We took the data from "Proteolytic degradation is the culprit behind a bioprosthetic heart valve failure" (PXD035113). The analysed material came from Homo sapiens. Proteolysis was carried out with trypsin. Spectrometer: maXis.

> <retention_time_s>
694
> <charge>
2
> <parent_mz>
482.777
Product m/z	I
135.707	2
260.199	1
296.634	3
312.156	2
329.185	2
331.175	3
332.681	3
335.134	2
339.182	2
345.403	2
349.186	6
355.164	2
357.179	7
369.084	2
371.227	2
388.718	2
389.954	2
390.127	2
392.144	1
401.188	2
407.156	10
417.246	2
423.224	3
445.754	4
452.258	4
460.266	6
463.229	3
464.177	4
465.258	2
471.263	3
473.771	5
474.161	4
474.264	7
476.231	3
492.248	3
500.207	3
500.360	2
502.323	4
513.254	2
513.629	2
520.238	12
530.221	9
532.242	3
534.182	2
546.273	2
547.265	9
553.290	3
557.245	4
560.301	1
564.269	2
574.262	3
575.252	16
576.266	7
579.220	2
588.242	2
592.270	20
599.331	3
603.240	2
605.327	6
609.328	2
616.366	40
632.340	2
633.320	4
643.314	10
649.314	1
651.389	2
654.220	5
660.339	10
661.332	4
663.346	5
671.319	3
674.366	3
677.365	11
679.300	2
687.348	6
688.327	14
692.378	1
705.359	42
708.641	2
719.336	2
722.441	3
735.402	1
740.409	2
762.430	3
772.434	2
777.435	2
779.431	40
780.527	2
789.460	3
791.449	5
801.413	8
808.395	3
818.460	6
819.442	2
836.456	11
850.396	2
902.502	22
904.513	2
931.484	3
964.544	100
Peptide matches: {"K[+57.0215]YNELLK": "long shot", "[+57.0215]-KYNELLK": "long shot"}
Measured neutral mass: 963.539 Da
Assigned peaks for the leading candidate:
260.199 → y2
296.634 → b4++
331.175 → b2-H2O
349.186 → b2
357.179 → internal NEL
407.156 → internal YNE
463.229 → b3
473.771 → prec-H2O++
474.264 → prec-NH3++
502.323 → y4
520.238 → internal YNEL
574.262 → b4-H2O
575.252 → b4-NH3
592.270 → b4
599.331 → y5-NH3
616.366 → y5
677.365 → a5
687.348 → b5-H2O
688.327 → b5-NH3
705.359 → b5
779.431 → y6
801.413 → b6-NH3
964.544 → prec